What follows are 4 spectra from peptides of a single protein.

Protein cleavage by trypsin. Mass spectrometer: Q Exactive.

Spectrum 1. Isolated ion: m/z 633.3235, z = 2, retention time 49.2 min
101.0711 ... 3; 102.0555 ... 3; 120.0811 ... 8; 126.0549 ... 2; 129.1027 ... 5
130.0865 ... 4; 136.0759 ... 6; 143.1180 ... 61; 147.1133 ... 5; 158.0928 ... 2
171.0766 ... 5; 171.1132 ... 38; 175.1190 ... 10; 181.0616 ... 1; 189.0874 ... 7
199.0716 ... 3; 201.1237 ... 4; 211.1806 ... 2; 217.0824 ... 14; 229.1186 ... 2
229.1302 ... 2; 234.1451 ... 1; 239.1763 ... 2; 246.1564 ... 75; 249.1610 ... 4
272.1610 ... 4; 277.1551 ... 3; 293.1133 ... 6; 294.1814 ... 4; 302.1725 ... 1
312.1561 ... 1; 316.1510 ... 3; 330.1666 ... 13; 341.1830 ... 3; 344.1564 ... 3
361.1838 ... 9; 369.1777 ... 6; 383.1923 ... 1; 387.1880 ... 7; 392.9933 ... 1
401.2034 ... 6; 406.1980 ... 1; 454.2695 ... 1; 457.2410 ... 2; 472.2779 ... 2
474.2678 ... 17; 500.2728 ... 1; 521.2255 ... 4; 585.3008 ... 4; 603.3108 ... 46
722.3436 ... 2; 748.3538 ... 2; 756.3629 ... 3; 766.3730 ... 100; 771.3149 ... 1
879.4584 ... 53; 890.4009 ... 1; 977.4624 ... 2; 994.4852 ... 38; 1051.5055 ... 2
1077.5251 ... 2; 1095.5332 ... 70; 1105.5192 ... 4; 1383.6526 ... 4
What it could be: {"AVTDLYEIDAR": "99%"}
Interpreted peaks: 102.0555 is imm. E | 136.0759 is imm. Y | 143.1180 is a2 | 158.0928 is y1-NH3 | 171.1132 is b2 | 175.1190 is y1 | 189.0874 is internal-TD-CO | 199.0716 is internal-TD-H2O | 201.1237 is internal-VT | 217.0824 is internal-TD | 229.1186 is internal-DL | 229.1302 is y2-NH3 | 246.1564 is y2 | 249.1610 is internal-LY-CO | 272.1610 is b3 | 277.1551 is internal-LY | 293.1133 is internal-YE | 312.1561 is internal-TDL-H2O | 316.1510 is internal-VTD | 330.1666 is internal-TDL | 344.1564 is y3-NH3 | 361.1838 is y3 | 369.1777 is b4-H2O | 387.1880 is b4 | 406.1980 is internal-LYE | 457.2410 is y4-NH3 | 472.2779 is a5 | 474.2678 is y4 | 500.2728 is b5 | 521.2255 is internal-DLYE | 585.3008 is y5-H2O | 603.3108 is y5 | 766.3730 is y6 | 879.4584 is y7 | 977.4624 is y8-NH3 | 994.4852 is y8 | 1077.5251 is y9-H2O | 1095.5332 is y9

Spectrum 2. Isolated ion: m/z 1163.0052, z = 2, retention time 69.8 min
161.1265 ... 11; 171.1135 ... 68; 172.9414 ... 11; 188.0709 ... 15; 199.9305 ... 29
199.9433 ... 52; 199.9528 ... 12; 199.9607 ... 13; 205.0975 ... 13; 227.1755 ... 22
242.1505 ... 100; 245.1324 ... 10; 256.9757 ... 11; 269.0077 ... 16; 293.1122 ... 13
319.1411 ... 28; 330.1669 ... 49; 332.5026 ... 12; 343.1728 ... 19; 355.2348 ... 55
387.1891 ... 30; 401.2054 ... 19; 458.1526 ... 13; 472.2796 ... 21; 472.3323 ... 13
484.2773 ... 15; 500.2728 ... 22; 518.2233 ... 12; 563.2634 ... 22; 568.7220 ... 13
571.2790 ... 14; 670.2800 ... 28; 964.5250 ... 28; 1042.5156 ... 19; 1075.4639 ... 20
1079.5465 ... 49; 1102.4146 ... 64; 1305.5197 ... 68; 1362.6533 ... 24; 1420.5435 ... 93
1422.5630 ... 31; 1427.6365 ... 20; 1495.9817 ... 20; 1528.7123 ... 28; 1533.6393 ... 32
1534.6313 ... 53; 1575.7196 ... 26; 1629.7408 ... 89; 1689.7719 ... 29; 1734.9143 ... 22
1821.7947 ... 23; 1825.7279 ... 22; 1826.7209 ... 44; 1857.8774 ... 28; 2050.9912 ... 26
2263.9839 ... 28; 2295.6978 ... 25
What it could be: {"AVTDLYEIDARDPDDMADNW": "99%"}
Interpreted peaks: 171.1135 is b2 | 205.0975 is y1 | 319.1411 is y2 | 330.1669 is internal-TDL | 343.1728 is internal-DAR | 387.1891 is b4 | 472.2796 is a5 | 500.2728 is b5 | 1305.5197 is y11 | 1362.6533 is b12 | 1420.5435 is y12 | 1533.6393 is y13 | 1534.6313 is y13 13C | 1689.7719 is b15 | 1825.7279 is y15 | 1826.7209 is y15 13C

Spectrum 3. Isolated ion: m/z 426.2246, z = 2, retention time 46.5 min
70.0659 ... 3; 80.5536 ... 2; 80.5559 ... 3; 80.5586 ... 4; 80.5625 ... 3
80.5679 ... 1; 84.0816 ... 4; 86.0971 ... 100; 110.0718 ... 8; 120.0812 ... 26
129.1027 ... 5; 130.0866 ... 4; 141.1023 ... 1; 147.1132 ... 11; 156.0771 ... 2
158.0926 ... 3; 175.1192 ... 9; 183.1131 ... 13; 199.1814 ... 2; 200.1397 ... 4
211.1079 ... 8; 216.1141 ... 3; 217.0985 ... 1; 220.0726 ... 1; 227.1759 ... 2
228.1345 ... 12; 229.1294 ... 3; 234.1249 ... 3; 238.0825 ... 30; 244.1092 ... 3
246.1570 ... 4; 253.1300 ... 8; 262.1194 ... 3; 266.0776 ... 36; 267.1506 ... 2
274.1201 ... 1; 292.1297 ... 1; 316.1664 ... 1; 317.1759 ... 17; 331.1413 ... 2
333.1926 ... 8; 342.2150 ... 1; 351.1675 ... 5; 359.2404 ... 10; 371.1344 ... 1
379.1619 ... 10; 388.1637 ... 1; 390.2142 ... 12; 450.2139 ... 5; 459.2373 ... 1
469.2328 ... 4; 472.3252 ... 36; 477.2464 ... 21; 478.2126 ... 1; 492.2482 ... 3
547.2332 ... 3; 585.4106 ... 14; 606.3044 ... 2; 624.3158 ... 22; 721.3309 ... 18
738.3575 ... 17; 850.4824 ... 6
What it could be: {"LNFSGWK": "99%"}
Interpreted peaks: 84.0816 is imm. K-NH3 | 86.0971 is imm. L/I | 120.0812 is imm. F | 129.1027 is y1-H2O | 130.0866 is y1-NH3 | 147.1132 is y1 | 200.1397 is a2 | 211.1079 is b2-NH3 | 216.1141 is internal-GW-CO | 228.1345 is b2 | 234.1249 is internal-NF-CO | 244.1092 is internal-GW | 262.1194 is internal-NF | 274.1201 is internal-FSG-H2O | 292.1297 is internal-FSG | 316.1664 is y2-NH3 | 331.1413 is internal-SGW | 333.1926 is y2 | 390.2142 is y3 | 459.2373 is y4-H2O | 477.2464 is y4 | 478.2126 is internal-FSGW | 606.3044 is y5-H2O | 624.3158 is y5 | 721.3309 is y6-NH3 | 738.3575 is y6

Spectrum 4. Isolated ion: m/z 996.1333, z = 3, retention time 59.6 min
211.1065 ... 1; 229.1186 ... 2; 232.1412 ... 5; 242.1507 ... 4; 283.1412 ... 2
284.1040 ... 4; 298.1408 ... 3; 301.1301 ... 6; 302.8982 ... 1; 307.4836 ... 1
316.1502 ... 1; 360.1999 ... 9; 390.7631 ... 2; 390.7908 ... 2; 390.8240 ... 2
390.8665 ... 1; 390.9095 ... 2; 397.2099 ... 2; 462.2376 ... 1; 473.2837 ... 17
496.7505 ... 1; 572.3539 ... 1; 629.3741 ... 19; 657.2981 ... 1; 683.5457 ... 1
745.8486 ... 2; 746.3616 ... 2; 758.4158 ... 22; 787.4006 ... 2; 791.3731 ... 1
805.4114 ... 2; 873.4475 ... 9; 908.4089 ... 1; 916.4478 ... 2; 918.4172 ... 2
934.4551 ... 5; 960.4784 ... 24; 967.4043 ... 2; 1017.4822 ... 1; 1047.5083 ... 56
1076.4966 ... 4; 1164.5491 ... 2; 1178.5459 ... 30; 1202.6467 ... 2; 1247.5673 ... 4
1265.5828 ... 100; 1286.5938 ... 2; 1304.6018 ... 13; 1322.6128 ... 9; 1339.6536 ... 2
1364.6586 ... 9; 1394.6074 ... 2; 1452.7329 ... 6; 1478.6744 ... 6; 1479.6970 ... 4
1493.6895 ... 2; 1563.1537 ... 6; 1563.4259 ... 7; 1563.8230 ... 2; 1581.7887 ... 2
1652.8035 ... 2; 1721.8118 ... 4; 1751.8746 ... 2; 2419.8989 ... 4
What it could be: {"EVSVDKFETEGTWNVSMSSDEGVIQGR": "99%"}
Interpreted peaks: 211.1065 is b2-H2O | 229.1186 is b2 | 232.1412 is y2 | 242.1507 is internal-IQ | 298.1408 is b3-H2O | 301.1301 is internal-WN | 316.1502 is b3 | 360.1999 is y3 | 397.2099 is b4-H2O | 473.2837 is y4 | 572.3539 is y5 | 629.3741 is y6 | 745.8486 is b13-H2O²⁺ | 758.4158 is y7 | 787.4006 is b7-H2O | 805.4114 is b7 | 873.4475 is y8 | 916.4478 is b8-H2O | 934.4551 is b8 | 960.4784 is y9 | 1017.4822 is b9-H2O | 1047.5083 is y10 | 1164.5491 is b10 | 1178.5459 is y11 | 1247.5673 is y12-H2O | 1265.5828 is y12 | 1286.5938 is y23²⁺ | 1304.6018 is b12-H2O | 1322.6128 is b12 | 1364.6586 is y13 | 1493.6895 is prec²⁺ | 1721.8118 is b15

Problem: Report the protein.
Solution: Flagellar filament outer layer protein FlaA (FUT82_03555, A0A0B7GZY4, Treponema phagedenis).

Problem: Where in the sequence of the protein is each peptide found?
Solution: EVSVDKFETEGTWNVSMSSDEGVIQGR (54-80), LNFSGWK (169-175), AVTDLYEIDAR (232-242), AVTDLYEIDARDPDDMADNW (232-251).

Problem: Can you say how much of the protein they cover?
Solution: Of 251 residues, they cover 54 (22%).